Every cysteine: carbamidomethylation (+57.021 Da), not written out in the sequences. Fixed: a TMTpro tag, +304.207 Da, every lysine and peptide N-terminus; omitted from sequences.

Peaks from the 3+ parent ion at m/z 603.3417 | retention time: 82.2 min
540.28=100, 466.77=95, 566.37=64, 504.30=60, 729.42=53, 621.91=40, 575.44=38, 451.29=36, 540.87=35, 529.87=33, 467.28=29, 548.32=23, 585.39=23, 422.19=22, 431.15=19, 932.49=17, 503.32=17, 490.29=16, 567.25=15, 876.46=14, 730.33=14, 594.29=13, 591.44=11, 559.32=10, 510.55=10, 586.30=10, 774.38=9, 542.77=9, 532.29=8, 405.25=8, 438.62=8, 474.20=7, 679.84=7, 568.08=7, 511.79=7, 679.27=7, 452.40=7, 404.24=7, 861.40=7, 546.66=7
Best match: AAELTAAFYDK (99%)
Modifications: only the fixed ones
Chemical formula: C71[13C]14H132N14[15N]4O24
Precursor error: +1.1 ppm
Explained intensity: 59%
Bonds covered: 5 of 10
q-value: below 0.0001
Residues whose order the peaks leave open: A1-A6
Interpreted peaks:
  540.28 b_8++
  466.77 b_7++
  566.37 y_2
  729.42 y_3
  621.91 b_9++
  451.29 y_1
  548.32 a_3 or y_2-H2O
  422.19 b_6-H2O++
  431.15 b_6++
  932.49 b_7
  567.25 y_2 M+1
  876.46 y_4
  730.33 y_3 M+1
  474.20 y_5++
  679.84 b_10++
  452.40 y_1 M+1
  861.40 b_6

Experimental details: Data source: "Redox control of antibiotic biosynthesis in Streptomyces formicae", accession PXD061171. The sample was prepared from Streptomyces formicae. Protease used: trypsin. Recorded with CID fragmentation (instrument: Orbitrap Eclipse). Low-resolution MS/MS; allow 0.5 m/z on fragment masses.